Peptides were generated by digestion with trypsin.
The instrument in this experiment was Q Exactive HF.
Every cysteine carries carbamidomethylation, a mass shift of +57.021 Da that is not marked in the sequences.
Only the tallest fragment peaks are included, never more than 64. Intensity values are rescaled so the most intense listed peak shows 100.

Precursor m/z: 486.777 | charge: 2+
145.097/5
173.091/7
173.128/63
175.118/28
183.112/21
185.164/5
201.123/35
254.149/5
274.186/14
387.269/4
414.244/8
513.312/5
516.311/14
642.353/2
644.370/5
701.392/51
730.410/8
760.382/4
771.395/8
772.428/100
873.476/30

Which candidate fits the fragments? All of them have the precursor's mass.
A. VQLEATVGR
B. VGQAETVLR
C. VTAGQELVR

C

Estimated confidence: 99%
Peaks accounted for: 175.118 is y1, 274.186 is y2, 387.269 is y3, 516.311 is y4, 644.370 is y5, 701.392 is y6, 772.428 is y7, 873.476 is y8, 201.123 is b2, 183.112 is b2-H2O, 254.149 is b3-H2O, 173.128 is a2, 145.097 is internal-TA-CO, 173.091 is internal-TA